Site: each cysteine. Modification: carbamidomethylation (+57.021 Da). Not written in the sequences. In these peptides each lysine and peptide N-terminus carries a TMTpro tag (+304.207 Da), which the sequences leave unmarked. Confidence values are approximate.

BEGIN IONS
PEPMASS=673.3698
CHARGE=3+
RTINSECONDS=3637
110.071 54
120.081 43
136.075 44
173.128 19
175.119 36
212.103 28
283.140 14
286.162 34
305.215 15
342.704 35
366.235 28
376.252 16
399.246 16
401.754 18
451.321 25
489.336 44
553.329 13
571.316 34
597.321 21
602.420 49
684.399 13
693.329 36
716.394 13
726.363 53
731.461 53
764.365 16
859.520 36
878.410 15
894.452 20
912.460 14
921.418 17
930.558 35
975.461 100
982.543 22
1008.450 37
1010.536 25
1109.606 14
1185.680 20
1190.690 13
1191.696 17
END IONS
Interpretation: ALLEAGALPNAPNSYGR
How sure: firm
PTMs: only the fixed ones
Formula: C83[13C]7H145N23[15N]2O27
Calculated monoisotopic mass: 2017.0917 Da
Bond coverage: 11 of 16
Precursor neutral mass: 2017.088 Da
Order taken from the database: A5-G6, P12-G16
Peaks accounted for:
175.119  y1
693.329  y6
764.365  y7
878.410  y8
975.461  y9
376.252  b1
489.336  b2
602.420  b3
731.461  b4
859.520  b6
930.558  b7
212.103  internal PN
283.140  internal PNA
136.075  imm(Y)
305.215  intact tag

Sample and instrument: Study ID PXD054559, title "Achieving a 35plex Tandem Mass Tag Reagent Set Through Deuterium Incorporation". Sample source (organism): Homo sapiens. The sample: material: cells. enzyme=trypsin. Precursors were fragmented using HCD.